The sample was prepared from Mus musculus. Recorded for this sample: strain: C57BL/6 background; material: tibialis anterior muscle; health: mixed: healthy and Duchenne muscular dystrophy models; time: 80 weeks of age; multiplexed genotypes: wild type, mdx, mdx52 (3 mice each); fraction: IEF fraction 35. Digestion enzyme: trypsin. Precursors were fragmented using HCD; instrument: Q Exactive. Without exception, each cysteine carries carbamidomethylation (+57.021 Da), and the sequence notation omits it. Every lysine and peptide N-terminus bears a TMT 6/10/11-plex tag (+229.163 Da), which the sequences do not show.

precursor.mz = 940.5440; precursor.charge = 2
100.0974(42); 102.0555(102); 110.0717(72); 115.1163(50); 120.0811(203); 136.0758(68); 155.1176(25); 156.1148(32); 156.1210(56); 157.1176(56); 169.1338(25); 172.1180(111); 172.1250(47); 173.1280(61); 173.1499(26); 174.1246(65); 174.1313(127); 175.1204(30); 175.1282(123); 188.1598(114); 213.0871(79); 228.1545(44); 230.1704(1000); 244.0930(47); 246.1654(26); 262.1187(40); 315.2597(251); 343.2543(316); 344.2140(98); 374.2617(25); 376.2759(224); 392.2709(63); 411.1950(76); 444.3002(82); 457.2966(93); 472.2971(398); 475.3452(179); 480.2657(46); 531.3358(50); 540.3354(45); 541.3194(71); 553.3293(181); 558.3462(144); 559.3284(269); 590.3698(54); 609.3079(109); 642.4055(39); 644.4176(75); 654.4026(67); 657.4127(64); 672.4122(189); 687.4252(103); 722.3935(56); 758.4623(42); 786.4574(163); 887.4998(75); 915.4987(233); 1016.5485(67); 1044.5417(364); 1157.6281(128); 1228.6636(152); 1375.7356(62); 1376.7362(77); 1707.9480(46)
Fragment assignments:
- y1, 376.2759
- b1, 343.2543
- b2, 472.2971
- b3, 559.3284
- b4, 672.4122
- b5, 786.4574
- b6, 915.4987
- b7, 1044.5417
- b8, 1157.6281
- b9, 1228.6636
- b3-H2O, 541.3194
- b4-H2O, 654.4026
- a1, 315.2597
- a2, 444.3002
- a3, 531.3358
- a4, 644.4176
- a5, 758.4623
- a6, 887.4998
- a7, 1016.5485
- int. NE, 244.0930
- imm(E), 102.0555
- imm(Y), 136.0758
- tag ion, 230.1704
Candidates, best first: {"IESLNEELAYLK": "firm"}
PTMs: only the fixed ones | Formula: C80[13C]8H144N16[15N]2O26 | Calculated monoisotopic mass: 1879.0708 Da | Precursor mass error: +1.4 ppm | Matched intensity: 59% | Bonds covered: 10 of 11 | Specificity: one end was not made by the enzyme